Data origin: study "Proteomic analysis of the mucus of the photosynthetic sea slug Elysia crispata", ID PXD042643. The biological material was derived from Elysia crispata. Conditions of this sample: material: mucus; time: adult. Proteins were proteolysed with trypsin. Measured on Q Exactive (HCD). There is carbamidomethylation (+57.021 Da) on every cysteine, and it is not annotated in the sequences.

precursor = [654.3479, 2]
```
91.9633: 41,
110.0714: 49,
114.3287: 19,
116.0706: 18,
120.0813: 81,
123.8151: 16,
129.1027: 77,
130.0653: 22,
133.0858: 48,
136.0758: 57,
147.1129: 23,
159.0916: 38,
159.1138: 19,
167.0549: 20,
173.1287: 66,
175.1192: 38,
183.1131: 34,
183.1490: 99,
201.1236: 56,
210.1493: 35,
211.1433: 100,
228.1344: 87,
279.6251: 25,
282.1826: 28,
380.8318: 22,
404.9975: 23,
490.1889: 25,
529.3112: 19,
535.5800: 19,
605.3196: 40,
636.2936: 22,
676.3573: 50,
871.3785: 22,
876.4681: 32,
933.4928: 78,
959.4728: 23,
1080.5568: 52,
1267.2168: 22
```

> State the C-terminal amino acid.
Arginine, R.

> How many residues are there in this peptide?
The peptide has 11 residues.

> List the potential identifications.
LNFGSIALMWR - 99%

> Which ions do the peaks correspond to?
120.08: immonium F; 159.09: immonium W; 175.12: y1; 228.13: b2; 605.32: y4; 676.36: y5; 876.47: y7; 933.49: y8; 1080.56: y9

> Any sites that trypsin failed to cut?
Missed cleavages: none.